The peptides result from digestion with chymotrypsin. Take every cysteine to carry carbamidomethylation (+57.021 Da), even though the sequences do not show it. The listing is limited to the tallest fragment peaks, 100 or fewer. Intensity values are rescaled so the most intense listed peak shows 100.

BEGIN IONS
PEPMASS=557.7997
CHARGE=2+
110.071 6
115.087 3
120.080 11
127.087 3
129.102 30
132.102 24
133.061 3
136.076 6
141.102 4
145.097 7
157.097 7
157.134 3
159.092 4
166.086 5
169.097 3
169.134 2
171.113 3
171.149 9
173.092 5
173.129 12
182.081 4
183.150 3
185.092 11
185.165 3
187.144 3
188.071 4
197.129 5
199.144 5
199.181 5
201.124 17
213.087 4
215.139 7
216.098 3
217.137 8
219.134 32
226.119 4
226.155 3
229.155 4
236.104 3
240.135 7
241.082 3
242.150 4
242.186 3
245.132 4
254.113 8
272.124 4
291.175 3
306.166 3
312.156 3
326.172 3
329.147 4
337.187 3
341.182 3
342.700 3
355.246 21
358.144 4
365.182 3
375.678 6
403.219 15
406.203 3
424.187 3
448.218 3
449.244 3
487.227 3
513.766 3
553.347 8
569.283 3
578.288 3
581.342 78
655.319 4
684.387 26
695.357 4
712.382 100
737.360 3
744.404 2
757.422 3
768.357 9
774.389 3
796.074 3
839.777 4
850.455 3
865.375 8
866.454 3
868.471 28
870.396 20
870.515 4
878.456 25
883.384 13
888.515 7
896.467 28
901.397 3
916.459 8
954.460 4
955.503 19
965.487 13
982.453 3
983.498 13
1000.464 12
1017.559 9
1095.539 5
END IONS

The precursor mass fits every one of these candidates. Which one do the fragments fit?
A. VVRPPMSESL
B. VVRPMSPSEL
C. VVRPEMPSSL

The answer is C. The counts of b and y ions that match are 7 for A, 5 for B and 12 for C.

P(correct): 99%
Explained peaks:
b6 712.382
b5 581.342
y2 219.134
a8 868.471
b8 896.467
a6 684.387
b8-H2O 878.456
y1 132.102
b3 355.246
a9 955.503
y2-H2O 201.124
y4 403.219
b9 983.498
b9-H2O 965.487
int(PS) 185.092
a2 171.149
a5 553.347
int(PSS-H2O) 254.113
y8 916.459
int(PS-CO) 157.097
b2 199.144
int(PEM) 358.144
int(PSS) 272.124
b6-NH3 695.357
y3 306.166
b5^2 291.175